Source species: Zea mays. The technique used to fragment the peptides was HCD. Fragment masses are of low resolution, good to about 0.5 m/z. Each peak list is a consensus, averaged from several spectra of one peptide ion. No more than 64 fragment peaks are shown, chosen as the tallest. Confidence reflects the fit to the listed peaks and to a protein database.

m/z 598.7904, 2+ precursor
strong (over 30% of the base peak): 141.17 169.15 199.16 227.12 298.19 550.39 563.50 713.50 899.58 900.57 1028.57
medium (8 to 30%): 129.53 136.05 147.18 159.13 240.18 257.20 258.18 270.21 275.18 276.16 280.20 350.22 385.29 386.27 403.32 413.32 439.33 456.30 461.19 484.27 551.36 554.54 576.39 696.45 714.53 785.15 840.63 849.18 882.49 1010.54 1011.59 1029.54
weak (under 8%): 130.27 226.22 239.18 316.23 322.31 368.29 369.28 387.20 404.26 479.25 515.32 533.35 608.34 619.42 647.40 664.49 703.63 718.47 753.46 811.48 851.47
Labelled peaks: 147.18 [y1+]; 275.18 [y2+]; 403.32 [y3+]; 550.39 [y4+]; 713.50 [y5+]; 899.58 [y6+]; 1028.57 [y7+]; 563.50 [y8++]; 169.15 [b2+]; 298.19 [b3+]; 484.27 [b4+]; 647.40 [b5+]; 130.27 [y1-NH3+]; 257.20 [y2-H2O+]; 258.18 [y2-NH3+]; 385.29 [y3-H2O+]; 386.27 [y3-NH3+]; 533.35 [y4-NH3+]; 696.45 [y5-NH3+]; 882.49 [y6-NH3+]; 1010.54 [y7-H2O+]; 554.54 [y8-H2O++]; 280.20 [b3-H2O+]; 141.17 [a2+]; 270.21 [a3+]; 456.30 [a4+]; 619.42 [a5+]; 136.05 [immonium Y]; 159.13 [immonium W]; 387.20 [y3-NH3+ isotope]; 551.36 [y4+ isotope]; 714.53 [y5+ isotope]; 900.57 [y6+ isotope]; 1011.59 [y7-H2O+ isotope]; 1029.54 [y7+ isotope]
Match: APEWYFQQK
Estimated confidence: 99%
Modifications: none | Calculated mass: 1195.5662 Da | Order taken from the database: none